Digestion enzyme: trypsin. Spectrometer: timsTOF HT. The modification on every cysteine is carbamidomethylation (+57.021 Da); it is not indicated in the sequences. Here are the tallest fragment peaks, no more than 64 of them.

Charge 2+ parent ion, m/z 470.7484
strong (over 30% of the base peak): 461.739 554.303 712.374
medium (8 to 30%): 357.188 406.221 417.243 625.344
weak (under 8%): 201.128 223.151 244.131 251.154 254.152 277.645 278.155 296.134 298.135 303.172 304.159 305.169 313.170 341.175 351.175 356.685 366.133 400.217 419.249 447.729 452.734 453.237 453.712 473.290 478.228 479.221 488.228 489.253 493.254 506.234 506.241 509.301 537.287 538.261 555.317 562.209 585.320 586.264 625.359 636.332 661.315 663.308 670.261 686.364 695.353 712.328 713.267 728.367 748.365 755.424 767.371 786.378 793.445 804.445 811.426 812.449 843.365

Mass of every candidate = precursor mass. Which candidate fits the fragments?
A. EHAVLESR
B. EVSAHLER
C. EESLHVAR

Answer: B

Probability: 0.99
Fragment assignments:
296.13: internal SAH
298.14: b3-H2O
304.16: y2
313.17: y5^2+
356.69: y6^2+
400.22: y3-NH3
406.22: y7^2+
417.24: y3
461.74: precursor-H2O^2+
506.23: b5-H2O
537.29: y4-NH3
554.30: y4
625.34: y5
695.35: y6-NH3
712.37: y6
748.37: b7-H2O
793.45: y7-H2O
811.43: y7